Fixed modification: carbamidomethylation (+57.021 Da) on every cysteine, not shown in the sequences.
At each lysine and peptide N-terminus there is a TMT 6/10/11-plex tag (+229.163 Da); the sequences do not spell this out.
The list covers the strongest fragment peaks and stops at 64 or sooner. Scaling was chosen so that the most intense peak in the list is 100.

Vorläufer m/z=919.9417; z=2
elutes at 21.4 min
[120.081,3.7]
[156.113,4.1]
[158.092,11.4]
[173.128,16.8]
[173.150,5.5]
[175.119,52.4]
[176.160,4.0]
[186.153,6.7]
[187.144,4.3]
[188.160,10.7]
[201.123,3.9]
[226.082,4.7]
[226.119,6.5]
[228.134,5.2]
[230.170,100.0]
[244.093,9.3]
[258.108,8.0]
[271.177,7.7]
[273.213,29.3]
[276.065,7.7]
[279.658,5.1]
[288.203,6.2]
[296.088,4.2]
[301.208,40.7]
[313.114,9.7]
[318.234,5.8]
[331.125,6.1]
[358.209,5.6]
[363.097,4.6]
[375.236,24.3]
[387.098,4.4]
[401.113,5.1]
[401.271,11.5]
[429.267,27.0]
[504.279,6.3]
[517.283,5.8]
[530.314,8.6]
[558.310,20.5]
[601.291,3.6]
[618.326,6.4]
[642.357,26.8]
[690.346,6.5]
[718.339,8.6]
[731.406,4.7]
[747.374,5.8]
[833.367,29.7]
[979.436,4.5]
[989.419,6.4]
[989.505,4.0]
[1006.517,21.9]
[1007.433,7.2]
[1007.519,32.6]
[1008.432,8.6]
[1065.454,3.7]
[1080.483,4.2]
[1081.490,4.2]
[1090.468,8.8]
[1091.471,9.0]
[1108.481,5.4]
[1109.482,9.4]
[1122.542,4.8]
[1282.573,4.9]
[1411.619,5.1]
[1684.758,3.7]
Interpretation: AQECDSSTLNESIR (99%)
Mass error: +0.5 ppm | Share of listed intensity explained: 76% | Cleavages seen: 12 of 13 | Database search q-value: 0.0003 | Organism: Rattus norvegicus | Order not shown by the fragments: none
Annotation:
  158.092 y1-NH3
  173.128 internal SI-CO
  175.119 y1
  201.123 internal SI
  226.082 internal NE-H2O
  228.134 internal LN
  230.170 whole tag
  244.093 internal NE
  258.108 internal QE
  271.177 y2-NH3
  273.213 a1
  276.065 internal CD
  288.203 y2
  301.208 b1
  313.114 internal NES-H2O
  331.125 internal NES
  358.209 y3-NH3
  363.097 internal CDS
  375.236 y3
  401.271 a2
  429.267 b2
  504.279 y4
  530.314 a3
  558.310 b3
  601.291 y5-NH3
  618.326 y5
  690.346 a4
  718.339 b4
  731.406 y6
  833.367 b5
  979.436 a7
  989.419 b7-H2O
  1006.517 y9
  1007.433 b7
  1008.432 b7 13C
  1080.483 a8
  1081.490 a8 13C
  1090.468 b8-H2O
  1091.471 b8-H2O 13C
  1108.481 b8

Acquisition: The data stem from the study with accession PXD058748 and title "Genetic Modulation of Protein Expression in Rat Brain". The sample derives from Rattus norvegicus. Sample conditions: material: whole brain. Digestion: trypsin. Spectra from Orbitrap Fusion, fragmentation method HCD.